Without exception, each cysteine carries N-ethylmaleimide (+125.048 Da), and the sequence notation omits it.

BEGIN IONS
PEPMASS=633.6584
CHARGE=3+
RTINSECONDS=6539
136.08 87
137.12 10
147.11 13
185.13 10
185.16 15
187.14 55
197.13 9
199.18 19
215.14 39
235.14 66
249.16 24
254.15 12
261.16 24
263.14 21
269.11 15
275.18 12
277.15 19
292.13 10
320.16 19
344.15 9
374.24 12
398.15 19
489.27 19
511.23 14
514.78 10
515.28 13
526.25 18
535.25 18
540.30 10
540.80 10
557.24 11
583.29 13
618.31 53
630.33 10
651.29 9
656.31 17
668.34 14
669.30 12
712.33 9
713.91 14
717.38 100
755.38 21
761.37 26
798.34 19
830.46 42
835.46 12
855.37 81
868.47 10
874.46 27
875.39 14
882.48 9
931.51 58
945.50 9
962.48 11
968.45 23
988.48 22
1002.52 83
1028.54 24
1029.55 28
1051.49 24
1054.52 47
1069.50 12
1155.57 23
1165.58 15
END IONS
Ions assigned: 147.11 = y1 +K, 261.16 = y2 +N, 374.24 = y3 +I, 489.27 = y4 +D, 618.31 = y5 +E, 717.38 = y6 +V, 830.46 = y7 +L, 931.51 = y8 +T, 269.11 = b2 +MH, 398.15 = b3 +E, 511.23 = b4 +I, 669.30 = b6 +SA, 798.34 = b7 +E, 855.37 = b8 +G, 968.45 = b9 +I, 1069.50 = b10 +T, 535.25 = b10++, 651.29 = b6-H2O, 1051.49 = b10-H2O, 526.25 = b10-H2O++, 344.15 = int(VED)
Sequence: MHEISAEGITLVEDINK
Match confidence: 99%
PTMs: none
Monoisotopic mass: 1897.9455 Da
Error: +4.1 ppm
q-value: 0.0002
Organism: Drosophila melanogaster
Precursor neutral mass: 1897.953 Da
Residues the ladder does not order: M1-H2, S5-A6

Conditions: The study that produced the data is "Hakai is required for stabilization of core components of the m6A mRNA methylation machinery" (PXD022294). The analysed material came from Drosophila melanogaster. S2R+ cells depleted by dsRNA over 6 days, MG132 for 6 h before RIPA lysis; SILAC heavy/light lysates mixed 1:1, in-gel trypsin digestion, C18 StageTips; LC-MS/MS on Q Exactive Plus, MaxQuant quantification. Sample details: strain: S2R+; material: cells; silac mix: Hakai knockdown (heavy) vs lacZ control knockdown (light), forward. Proteolysis was carried out with trypsin. The fragmentation method was HCD, and the measurements were made on Q Exactive Plus.